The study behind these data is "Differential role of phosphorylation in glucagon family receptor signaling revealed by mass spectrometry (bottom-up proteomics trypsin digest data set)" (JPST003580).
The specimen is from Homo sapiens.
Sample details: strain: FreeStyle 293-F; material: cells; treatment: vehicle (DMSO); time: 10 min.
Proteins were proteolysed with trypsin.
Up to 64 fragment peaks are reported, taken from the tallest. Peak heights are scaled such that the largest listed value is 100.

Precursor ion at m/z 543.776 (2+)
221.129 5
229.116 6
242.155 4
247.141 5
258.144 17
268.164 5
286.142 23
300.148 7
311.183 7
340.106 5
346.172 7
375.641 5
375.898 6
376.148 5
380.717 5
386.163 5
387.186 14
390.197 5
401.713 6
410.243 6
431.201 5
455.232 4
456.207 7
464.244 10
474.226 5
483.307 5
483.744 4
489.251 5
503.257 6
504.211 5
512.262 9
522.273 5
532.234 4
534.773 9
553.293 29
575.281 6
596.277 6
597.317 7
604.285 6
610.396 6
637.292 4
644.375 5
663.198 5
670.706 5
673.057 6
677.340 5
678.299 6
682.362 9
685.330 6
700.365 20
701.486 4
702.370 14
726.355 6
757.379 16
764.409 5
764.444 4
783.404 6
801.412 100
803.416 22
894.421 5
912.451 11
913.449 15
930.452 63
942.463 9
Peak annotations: y5 (553.293); y6 (700.365); y7 (801.412); y8 (930.452); b2 (286.142); b3 (387.186); b6 (678.299); y6-H2O (682.362); y7-H2O (783.404); y8-H2O (912.451); a2 (258.144); precursor-H2O²⁺ (534.773)
Proposed sequence: (+57.02)-VETFSGVYK [high]
Modifications: carbamidomethylation on the N-terminus
Molecular formula: C50H75N11O16
Backbone bonds with an ion: 5 of 8
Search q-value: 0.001
Protein: Small ribosomal subunit protein eS7 (RPS7, P62081)
Taxon: Homo sapiens
Observed mass: 1085.537 Da